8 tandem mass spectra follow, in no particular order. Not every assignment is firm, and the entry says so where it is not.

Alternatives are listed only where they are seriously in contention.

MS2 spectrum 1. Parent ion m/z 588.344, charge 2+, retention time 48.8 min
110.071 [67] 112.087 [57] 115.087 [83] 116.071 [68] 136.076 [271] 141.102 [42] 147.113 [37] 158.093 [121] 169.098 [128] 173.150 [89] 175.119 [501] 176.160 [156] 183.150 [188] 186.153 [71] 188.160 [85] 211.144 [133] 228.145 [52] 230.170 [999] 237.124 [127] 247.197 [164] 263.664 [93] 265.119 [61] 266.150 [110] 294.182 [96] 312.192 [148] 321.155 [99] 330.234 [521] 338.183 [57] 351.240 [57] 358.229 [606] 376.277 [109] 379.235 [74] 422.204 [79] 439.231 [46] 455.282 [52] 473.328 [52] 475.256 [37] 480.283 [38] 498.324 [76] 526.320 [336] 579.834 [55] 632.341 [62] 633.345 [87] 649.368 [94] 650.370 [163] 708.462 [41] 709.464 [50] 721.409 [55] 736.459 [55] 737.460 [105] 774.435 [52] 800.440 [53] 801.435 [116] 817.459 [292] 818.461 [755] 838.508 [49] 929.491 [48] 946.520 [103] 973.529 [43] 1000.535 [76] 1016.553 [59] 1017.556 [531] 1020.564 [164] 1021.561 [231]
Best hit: [+229.1629]-QPAPITYR at M+1
Probability correct: 99%
Calculated mass: 1173.6709 Da
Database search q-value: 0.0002
From protein: Large ribosomal subunit protein mL45 (mRpL45, Q9VCX3)
Precursor neutral mass: 1174.673 Da (M+1 peak)
Peak annotations: 112.087 R-NH3 immonium; 136.076 Y immonium; 158.093 y1-NH3; 175.119 y1; 230.170 cleaved tag; 266.150 internal PAP; 294.182 internal PIT-H2O; 312.192 internal PIT; 321.155 y2-NH3; 330.234 a1; 338.183 y2; 358.229 b1; 379.235 internal PAPI; 422.204 y3-NH3; 439.231 y3; 455.282 b2; 475.256 internal PITY; 480.283 internal PAPIT; 498.324 a3; 526.320 b3; 632.341 y5-NH3; 633.345 y5-NH3 isotope; 649.368 y5; 650.370 y5 isotope; 708.462 a5; 709.464 a5 isotope; 736.459 b5; 737.460 b5 isotope; 817.459 y7; 818.461 y7 isotope

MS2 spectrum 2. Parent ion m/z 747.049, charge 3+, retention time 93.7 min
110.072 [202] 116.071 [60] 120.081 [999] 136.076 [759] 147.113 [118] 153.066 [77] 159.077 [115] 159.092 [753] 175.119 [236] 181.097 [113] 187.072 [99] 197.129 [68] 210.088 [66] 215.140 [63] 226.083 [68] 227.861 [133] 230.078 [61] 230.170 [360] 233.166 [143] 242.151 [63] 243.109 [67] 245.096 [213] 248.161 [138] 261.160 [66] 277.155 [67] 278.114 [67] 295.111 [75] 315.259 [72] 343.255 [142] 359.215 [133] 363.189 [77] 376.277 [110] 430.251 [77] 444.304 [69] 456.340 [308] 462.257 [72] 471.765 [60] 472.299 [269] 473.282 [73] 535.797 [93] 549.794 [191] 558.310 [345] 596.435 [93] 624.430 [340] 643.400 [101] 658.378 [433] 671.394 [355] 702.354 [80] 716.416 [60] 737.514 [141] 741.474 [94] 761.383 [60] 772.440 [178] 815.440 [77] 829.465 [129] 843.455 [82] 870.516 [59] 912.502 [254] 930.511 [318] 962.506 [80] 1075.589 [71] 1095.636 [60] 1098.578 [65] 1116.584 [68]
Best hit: [+229.1629]-EIWPMM[+15.9949]ELFLNDRINA at M+2
Probability correct: 50%
Other possibilities: [+229.1629]-EIWPM[+15.9949]MELFLNDRINA at M+2 (45%)
From protein: GTP:AMP phosphotransferase, mitochondrial (Ak3, Q9VGU6)
Precursor neutral mass: 2238.125 Da (M+2 peak)
Peak annotations, taking the likeliest candidate: 120.081 F immonium; 159.092 W immonium; 187.072 y2-NH3; 230.170 cleaved tag; 359.215 b1; 444.304 a2; 472.299 b2; 473.282 y4; 658.378 b3; 702.354 y6; 815.440 y7; 962.506 y8; 1075.589 y9

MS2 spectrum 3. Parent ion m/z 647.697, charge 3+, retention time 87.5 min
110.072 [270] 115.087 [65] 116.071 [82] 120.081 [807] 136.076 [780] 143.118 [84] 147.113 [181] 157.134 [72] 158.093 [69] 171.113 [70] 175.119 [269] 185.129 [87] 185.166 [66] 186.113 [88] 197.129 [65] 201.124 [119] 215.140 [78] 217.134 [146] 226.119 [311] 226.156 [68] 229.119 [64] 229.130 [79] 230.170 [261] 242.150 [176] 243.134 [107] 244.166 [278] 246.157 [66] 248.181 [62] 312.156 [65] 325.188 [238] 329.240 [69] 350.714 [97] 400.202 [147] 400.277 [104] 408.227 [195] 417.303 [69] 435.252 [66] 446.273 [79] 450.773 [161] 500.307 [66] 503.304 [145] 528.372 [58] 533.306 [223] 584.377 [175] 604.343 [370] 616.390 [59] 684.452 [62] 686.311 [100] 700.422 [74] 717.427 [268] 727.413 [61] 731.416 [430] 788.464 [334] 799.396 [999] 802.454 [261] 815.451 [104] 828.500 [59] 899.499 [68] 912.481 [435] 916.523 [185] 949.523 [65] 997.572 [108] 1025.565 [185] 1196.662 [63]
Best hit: IERSPTDLLQALASTVAR
Probability correct: 99%
Calculated mass: 1940.0691 Da
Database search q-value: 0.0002
From protein: Small ribosomal subunit protein mS39 (Ptcd3, A1Z9A8)
Precursor neutral mass: 1940.069 Da
Peak annotations: 158.093 y1-NH3; 175.119 y1; 215.140 a2; 229.130 y2-NH3; 243.134 b2; 246.157 y2; 400.202 b7^2; 446.273 y4; 533.306 y5; 604.343 y6; 717.427 y7; 788.464 y8; 799.396 b7; 899.499 y9-NH3; 912.481 b8; 916.523 y9; 997.572 a9; 1025.565 b9

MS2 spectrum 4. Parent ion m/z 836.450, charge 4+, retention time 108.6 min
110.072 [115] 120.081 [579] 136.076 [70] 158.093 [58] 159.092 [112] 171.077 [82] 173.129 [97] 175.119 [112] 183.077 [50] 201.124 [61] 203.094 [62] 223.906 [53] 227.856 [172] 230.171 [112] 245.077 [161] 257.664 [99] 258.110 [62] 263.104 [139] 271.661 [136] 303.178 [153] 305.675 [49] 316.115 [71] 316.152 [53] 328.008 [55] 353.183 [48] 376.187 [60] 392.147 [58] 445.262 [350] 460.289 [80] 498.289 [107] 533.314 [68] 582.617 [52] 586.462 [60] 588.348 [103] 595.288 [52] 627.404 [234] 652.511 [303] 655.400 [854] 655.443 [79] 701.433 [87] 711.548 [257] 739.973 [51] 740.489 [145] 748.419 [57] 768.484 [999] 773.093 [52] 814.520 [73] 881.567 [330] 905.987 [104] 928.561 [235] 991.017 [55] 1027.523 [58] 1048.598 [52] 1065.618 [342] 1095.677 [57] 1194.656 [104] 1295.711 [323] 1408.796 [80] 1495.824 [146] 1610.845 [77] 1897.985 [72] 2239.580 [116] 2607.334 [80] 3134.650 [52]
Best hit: [+229.1629]-NTPILIFDEATSSLDSITEHNILQALTR at M+1
Probability correct: 99%
Calculated mass: 3340.7717 Da
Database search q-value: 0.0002
Precursor neutral mass: 3341.771 Da (M+1 peak)
Peak annotations: 110.072 H immonium; 120.081 F immonium; 158.093 y1-NH3; 173.129 internal SL-CO; 175.119 y1; 201.124 internal SL; 230.171 cleaved tag; 245.077 internal DE; 263.104 internal FD; 316.115 internal DEA; 316.152 internal SLD; 376.187 internal IFD; 392.147 internal FDE; 445.262 b2; 460.289 y4; 533.314 y9^2; 588.348 y5; 627.404 a4; 655.400 b4; 701.433 y6; 740.489 a5; 748.419 y13^2; 768.484 b5; 814.520 y7; 881.567 b6; 905.987 y16^2; 928.561 y8; 991.017 y18-H2O^2; 1048.598 y9-NH3; 1065.618 y9; 1194.656 y10; 1295.711 y11; 1408.796 y12; 1495.824 y13; 1610.845 y14

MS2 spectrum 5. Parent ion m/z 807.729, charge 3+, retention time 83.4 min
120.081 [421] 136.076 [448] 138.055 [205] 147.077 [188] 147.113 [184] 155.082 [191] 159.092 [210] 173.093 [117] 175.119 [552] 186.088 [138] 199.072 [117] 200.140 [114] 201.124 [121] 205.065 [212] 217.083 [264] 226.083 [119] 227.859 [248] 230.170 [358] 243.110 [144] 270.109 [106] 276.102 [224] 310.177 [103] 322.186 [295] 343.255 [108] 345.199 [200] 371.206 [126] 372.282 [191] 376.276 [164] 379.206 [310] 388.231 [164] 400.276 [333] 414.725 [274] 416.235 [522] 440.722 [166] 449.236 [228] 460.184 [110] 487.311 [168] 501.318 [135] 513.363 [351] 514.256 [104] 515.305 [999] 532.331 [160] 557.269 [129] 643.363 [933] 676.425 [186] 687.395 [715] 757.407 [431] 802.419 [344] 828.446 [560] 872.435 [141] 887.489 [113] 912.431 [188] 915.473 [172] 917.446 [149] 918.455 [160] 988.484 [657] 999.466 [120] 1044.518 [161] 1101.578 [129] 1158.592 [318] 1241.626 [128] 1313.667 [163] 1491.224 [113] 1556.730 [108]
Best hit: [+229.1629]-DAVQNASEAM[+15.9949]GLADDWLNVR at M+1
Probability correct: 99%
Calculated mass: 2419.1641 Da
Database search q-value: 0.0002
From protein: Filamin-A (cher, Q9VEN1)
Precursor neutral mass: 2420.165 Da (M+1 peak)
Peak annotations: 159.092 W immonium; 175.119 y1; 186.088 internal NA; 199.072 internal SE-H2O; 205.065 internal M[+15.9949]G; 217.083 internal SE; 230.170 cleaved tag; 243.110 internal QN; 276.102 internal AM[+15.9949]G; 345.199 b1; 371.206 y3-NH3; 388.231 y3; 416.235 b2; 487.311 a3; 501.318 y4; 515.305 b3; 643.363 b4; 687.395 y5; 757.407 b5; 802.419 y6; 828.446 b6; 915.473 b7; 917.446 y7; 918.455 y7 isotope; 988.484 y8; 1044.518 b8; 1101.578 y9; 1158.592 y10; 1241.626 y11-CH4SO

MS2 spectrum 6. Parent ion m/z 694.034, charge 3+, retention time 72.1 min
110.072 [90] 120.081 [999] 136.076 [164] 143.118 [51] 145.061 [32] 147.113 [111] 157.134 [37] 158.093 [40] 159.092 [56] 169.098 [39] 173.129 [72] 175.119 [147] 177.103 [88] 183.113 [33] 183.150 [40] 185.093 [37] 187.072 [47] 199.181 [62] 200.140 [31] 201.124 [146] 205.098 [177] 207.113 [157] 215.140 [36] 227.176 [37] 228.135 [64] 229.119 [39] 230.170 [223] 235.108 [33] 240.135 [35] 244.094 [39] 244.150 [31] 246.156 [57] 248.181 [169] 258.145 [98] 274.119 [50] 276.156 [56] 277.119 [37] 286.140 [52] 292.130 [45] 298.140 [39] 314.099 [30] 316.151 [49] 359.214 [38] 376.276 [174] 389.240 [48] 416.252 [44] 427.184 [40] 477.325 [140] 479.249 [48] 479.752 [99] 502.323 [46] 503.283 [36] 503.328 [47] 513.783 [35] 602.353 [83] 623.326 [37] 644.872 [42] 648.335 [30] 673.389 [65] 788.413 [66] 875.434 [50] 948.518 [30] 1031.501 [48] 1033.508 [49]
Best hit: [+229.1629]-WSVADQDLDDNLTK[+229.1629] at M+2
Probability correct: 90%
Calculated mass: 2077.0733 Da
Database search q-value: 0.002
From protein: Reticulocalbin-3 (scf, Q9W0H8)
Precursor neutral mass: 2079.080 Da (M+2 peak)
Peak annotations: 159.092 W immonium; 230.170 cleaved tag; 376.276 y1; 416.252 b1; 477.325 y2; 503.283 b2; 602.353 b3; 673.389 b4; 788.413 b5; 1031.501 b7

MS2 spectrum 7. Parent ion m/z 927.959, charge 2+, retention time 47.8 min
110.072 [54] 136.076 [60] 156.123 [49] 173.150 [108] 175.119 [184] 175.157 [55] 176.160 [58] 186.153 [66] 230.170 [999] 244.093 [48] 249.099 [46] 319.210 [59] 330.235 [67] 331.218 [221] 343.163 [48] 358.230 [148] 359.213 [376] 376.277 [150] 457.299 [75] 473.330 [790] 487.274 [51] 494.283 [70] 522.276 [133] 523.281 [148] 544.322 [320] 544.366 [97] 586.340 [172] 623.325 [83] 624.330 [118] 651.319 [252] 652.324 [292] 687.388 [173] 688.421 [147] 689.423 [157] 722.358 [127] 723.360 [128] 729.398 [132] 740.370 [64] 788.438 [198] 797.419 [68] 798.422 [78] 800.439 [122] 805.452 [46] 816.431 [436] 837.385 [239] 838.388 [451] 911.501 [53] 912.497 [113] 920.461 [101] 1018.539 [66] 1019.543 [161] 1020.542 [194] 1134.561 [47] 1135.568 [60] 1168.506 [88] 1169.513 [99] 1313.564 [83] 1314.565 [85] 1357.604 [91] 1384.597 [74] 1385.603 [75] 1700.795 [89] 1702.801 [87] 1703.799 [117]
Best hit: [+229.1629]-EYEAN[+0.9840]GGTDSGAPK[+229.1629]
Probability correct: 90%
Calculated mass: 1853.9049 Da
From protein: High mobility group protein Z (HmgZ, Q06943)
Precursor neutral mass: 1853.903 Da
Peak annotations: 136.076 Y immonium; 230.170 cleaved tag; 244.093 internal AN[+0.9840]G; 331.218 a1; 359.213 b1; 376.277 y1; 473.330 y2; 494.283 a2; 522.276 b2; 544.366 y3; 623.325 a3; 651.319 b3; 688.421 y5; 722.358 b4; 837.385 b5; 1018.539 y9

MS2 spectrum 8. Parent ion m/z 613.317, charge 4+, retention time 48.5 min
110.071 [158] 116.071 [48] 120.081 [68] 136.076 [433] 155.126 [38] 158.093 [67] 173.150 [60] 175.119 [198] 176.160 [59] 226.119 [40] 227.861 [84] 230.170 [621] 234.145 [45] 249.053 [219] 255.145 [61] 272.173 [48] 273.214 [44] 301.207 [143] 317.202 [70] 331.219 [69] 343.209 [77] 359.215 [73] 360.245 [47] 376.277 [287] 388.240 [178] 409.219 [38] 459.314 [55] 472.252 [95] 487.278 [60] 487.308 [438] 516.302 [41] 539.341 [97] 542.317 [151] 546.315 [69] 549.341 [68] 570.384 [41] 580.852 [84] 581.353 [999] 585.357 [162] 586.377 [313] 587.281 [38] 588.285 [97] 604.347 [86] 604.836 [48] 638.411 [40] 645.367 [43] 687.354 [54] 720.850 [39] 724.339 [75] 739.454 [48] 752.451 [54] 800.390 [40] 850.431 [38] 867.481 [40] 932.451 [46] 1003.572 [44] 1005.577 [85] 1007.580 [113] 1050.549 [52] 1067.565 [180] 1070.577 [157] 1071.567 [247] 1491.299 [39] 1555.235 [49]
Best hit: [+229.1629]-SAVVYTSADEK[+229.1629]DHDEAPR at M+2
Probability correct: 99%
Calculated mass: 2447.2334 Da
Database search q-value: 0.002
From protein: Insulator binding factor 1, isoform A (Ibf1, Q9VHG5)
Precursor neutral mass: 2449.239 Da (M+2 peak)
Peak annotations: 110.071 H immonium; 136.076 Y immonium; 158.093 y1-NH3; 175.119 y1; 230.170 cleaved tag; 255.145 y2-NH3; 272.173 y2; 317.202 b1; 343.209 y3; 360.245 a2; 388.240 b2; 459.314 a3; 472.252 y4; 487.308 b3; 586.377 b4; 587.281 y5; 588.285 y5 isotope; 720.850 y10^2; 724.339 y6

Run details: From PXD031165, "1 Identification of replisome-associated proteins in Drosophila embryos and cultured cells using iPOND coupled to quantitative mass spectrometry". Sample organism: Drosophila melanogaster. iPOND (isolation of proteins on nascent DNA) coupled to TMT quantitative proteomics was used to identify replication fork-associated proteins in post-MZT Drosophila embryos and cultured S2 cells. EdU pulse-labelled samples were compared with thymidine chase controls across biological replicates multiplexed in one TMT experiment per system. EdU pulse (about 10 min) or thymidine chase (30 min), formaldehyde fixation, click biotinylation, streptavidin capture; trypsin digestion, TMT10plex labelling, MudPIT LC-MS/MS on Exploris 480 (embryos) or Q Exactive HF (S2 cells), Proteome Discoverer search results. Conditions of this sample: extract: iPOND streptavidin pull-down of EdU-labelled nascent chromatin; multiplexed conditions: EdU pulse and thymidine chase replicates. Proteolysis: trypsin. For these spectra the fragmentation method was HCD.